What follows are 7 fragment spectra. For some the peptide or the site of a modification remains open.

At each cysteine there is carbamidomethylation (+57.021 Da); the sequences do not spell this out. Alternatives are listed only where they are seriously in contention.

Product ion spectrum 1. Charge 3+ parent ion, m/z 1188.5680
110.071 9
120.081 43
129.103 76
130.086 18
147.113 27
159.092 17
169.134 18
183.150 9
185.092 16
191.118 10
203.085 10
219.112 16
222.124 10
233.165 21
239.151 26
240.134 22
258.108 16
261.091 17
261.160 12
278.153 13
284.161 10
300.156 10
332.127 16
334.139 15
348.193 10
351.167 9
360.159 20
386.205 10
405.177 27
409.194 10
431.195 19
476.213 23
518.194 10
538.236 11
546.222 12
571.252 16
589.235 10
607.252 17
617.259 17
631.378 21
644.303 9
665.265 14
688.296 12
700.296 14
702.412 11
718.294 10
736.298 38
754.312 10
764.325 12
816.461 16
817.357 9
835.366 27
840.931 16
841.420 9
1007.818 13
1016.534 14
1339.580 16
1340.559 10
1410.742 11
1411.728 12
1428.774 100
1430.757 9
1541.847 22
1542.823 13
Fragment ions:
147.113 y1
840.931 y14++
261.160 b2
348.193 b3
129.103 y1-H2O
130.086 y1-NH3
233.165 a2
110.071 immonium H
120.081 immonium F
Candidate peptides:
* FISPVPPNFDEPEAN[Deamidated]IDPIEHHLSVFMDEVK	very low, 20%
* FISPVPPN[Deamidated]FDEPEANIDPIEHHLSVFMDEVK	very low, 15%
* FISPVPPNFDEPEANIDPIEHHLSVFMDEVK via the M+1 peak	very low, 5%
Either deamidation, or the instrument picked a heavier isotope.
Observed mass: 3562.682 Da

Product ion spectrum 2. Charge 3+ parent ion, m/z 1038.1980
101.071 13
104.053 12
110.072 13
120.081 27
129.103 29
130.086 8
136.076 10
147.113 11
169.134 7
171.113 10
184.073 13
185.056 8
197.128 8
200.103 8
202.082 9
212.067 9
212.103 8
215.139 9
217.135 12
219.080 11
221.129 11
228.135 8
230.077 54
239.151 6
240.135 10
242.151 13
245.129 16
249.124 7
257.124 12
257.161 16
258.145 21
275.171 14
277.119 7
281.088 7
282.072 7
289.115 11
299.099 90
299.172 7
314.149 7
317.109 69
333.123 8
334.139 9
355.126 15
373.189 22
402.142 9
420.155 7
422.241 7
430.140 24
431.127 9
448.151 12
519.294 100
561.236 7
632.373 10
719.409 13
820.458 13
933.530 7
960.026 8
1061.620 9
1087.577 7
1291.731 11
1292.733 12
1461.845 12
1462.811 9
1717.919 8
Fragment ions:
147.113 y1
275.171 y2
422.241 y3
519.294 y4
632.373 y5
719.409 y6
820.458 y7
933.530 y8
1061.620 y9
1291.731 y11
1461.845 y13
230.077 b2
317.109 b3
448.151 b4
561.236 b5
129.103 y1-H2O
130.086 y1-NH3
257.161 y2-H2O
258.145 y2-NH3
212.067 b2-H2O
299.099 b3-H2O
430.140 b4-H2O
431.127 b4-NH3
202.082 a2
289.115 a3
420.155 a4
171.113 int LG
197.128 int LT-H2O
200.103 int AQ
215.139 int LT
217.135 int PF-CO
219.080 int SM
221.129 int TF-CO
242.151 int LGA
245.129 int PF
249.124 int TF
257.124 int GAQ
277.119 int FE
299.172 int QGI
333.123 int NSM
334.139 int FEG
373.189 int PFQ
101.071 immonium Q
104.053 immonium M
120.081 immonium F
1292.733 y11 M+1
Candidate peptides:
* DNSMLTFEGAQSLGAQGITEKLTSLPFQK via the M+1 peak	high, 95%
Theoretical neutral mass: 3110.5594 Da
From protein: Nuclear transport factor 2 (ntf2, P87102)
Organism: Neurospora crassa
Observed mass: 3111.572 Da (M+1 peak)

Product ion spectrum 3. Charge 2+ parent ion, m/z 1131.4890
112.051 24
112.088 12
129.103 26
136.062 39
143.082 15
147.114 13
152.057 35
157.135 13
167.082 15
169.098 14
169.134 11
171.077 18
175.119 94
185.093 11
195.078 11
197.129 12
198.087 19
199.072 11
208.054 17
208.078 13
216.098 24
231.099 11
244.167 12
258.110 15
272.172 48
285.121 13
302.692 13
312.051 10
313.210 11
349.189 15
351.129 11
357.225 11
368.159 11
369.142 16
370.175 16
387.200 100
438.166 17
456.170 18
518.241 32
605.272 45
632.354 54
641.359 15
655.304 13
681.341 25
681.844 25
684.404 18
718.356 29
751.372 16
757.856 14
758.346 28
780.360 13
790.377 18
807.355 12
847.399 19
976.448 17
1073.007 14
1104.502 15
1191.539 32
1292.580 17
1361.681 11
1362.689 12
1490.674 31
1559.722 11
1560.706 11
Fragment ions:
175.119 y1
387.200 y3
518.241 y4
605.272 y5
718.356 y6
847.399 y7
976.448 y8
1104.502 y9
1191.539 y10
1292.580 y11
1490.674 y13
216.098 b2
370.175 y3-NH3
780.360 y14-H3PO4++
198.087 b2-H2O
199.072 b2-NH3
285.121 b3-H2O
258.110 int QE
112.088 immonium R-NH3
Candidate peptides:
* QSSTSLS[Phospho]PTTSQEELSMPDR via the M+1 peak	high, 90%
Theoretical neutral mass: 2259.9566 Da
From protein: histidine kinase (NCU02057, V5IQ32)
Organism: Neurospora crassa
Observed mass: 2260.963 Da (M+1 peak)

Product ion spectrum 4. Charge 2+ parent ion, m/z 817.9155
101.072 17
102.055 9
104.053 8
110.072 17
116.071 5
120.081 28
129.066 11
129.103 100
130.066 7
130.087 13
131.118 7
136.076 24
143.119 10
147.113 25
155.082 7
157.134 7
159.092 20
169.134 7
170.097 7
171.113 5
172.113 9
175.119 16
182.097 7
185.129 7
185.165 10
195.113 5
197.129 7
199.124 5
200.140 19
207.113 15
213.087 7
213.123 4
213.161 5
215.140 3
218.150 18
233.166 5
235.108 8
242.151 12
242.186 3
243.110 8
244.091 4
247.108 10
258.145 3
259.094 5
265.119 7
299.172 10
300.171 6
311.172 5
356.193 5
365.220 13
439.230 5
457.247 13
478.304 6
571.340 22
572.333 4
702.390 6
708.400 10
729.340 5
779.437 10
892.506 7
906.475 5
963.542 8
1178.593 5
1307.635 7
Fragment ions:
147.113 y1
218.150 y2
365.220 y3
478.304 y4
906.475 y7
1178.593 y9
1307.635 y10
129.066 b2
457.247 b5
729.340 b7
129.103 y1-H2O
130.087 y1-NH3
200.140 y2-H2O
311.172 b4-NH3
439.230 b5-H2O
101.072 a2
356.193 int NQL
102.055 immonium E
120.081 immonium F
159.092 immonium W
Candidate peptides:
* GAAKEEE[Methyl]WNQLFAK	low, 45%
* GAAKEE[Methyl]EWNQLFAK	low, 45%
Too few site-determining ions to place the modification firmly.
From protein: Transketolase (NCU01328, F5HDV2)
Organism: Neurospora crassa
Observed mass: 1633.816 Da

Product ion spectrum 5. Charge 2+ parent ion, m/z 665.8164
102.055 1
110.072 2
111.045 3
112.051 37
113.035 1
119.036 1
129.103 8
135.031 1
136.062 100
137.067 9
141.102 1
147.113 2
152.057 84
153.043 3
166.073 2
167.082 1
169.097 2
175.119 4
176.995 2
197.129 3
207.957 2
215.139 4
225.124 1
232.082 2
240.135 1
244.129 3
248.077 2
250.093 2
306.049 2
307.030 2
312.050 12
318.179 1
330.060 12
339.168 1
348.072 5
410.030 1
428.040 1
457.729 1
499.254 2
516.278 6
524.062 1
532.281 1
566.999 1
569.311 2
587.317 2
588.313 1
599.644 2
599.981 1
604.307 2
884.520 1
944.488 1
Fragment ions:
147.113 y1
318.179 y3
516.278 y5
587.317 y6
129.103 y1-H2O
499.254 y5-NH3
569.311 y6-H2O
225.124 b2-H2O
339.168 b3-H2O
102.055 a1
215.139 a2
Candidate peptides:
* ELNNDSAAPTNGK	moderate, 80%
Observed mass: 1329.618 Da

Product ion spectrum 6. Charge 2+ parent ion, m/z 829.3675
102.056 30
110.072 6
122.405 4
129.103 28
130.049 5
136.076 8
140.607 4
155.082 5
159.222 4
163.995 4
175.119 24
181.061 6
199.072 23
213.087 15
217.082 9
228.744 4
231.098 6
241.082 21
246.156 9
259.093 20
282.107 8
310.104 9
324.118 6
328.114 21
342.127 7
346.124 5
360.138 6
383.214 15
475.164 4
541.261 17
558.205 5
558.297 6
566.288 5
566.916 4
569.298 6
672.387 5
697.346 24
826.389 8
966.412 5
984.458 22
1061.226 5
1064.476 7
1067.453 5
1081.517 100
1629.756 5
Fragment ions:
175.119 y1
246.156 y2
383.214 y3
569.298 y4
697.346 y5
826.389 y6
984.458 y8
1081.517 y9
541.261 y9++
217.082 b2
346.124 b3
475.164 b4
1064.476 y9-NH3
199.072 b2-H2O
328.114 b3-H2O
558.205 b5-H2O
102.056 a1
155.082 int PG
213.087 int ET-H2O
231.098 int ET
241.082 int EE-H2O
259.093 int EE
342.127 int EET-H2O
360.138 int EET
110.072 immonium H
Candidate peptides:
* ESEETPGTEQWHAR via the M+1 peak	very high, 99%
Theoretical neutral mass: 1655.7176 Da
From protein: P-type Na(+) transporter (ena-1, Q1K506)
Organism: Neurospora crassa
Observed mass: 1656.720 Da (M+1 peak)

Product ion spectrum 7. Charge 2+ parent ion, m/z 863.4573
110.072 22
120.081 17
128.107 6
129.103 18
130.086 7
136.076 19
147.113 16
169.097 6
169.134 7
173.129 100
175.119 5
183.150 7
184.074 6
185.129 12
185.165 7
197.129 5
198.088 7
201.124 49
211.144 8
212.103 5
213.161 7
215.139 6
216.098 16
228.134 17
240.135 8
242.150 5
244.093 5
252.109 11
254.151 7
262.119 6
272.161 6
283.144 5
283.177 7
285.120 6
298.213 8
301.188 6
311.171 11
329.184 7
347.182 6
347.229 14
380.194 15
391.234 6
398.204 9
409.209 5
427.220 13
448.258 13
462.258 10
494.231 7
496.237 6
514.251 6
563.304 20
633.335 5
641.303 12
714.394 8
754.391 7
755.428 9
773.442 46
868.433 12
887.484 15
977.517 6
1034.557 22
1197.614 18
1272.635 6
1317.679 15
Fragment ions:
147.113 y1
347.229 y3
462.258 y4
563.304 y5
773.442 y7
887.484 y8
1034.557 y9
1197.614 y10
201.124 b2
272.161 b3
329.184 b4
129.103 y1-H2O
130.086 y1-NH3
755.428 y7-H2O
754.391 y14-H2O++
254.151 b3-H2O
311.171 b4-H2O
398.204 b5-H2O
173.129 a2
301.188 a4
183.150 int PL-CO
185.129 int IA
197.129 int LT-H2O
198.088 int AGS-H2O
211.144 int PL
212.103 int NP
215.139 int LT
216.098 int AGS
242.150 int IAG
262.119 int FN
427.220 int PLTD
514.251 int PLTDS
120.081 immonium F
136.076 immonium Y
Candidate peptides:
* SIAGSLYFNPLTDSLK	very high, 99%
Theoretical neutral mass: 1724.8985 Da
From protein: Aconitate hydratase, mitochondrial (tca-3, Q7S4W0)
Organism: Neurospora crassa
Observed mass: 1724.900 Da

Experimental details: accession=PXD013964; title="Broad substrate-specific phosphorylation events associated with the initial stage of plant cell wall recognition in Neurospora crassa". The sample material stems from Neurospora crassa. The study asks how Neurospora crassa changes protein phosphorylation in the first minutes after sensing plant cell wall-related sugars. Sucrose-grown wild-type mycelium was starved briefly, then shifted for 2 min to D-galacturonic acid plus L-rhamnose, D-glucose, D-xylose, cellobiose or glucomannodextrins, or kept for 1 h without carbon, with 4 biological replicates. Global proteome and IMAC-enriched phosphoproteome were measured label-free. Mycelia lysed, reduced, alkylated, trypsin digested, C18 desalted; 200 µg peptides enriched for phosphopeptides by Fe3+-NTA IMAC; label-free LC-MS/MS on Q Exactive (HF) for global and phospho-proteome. Proteins were subjected to digestion with trypsin.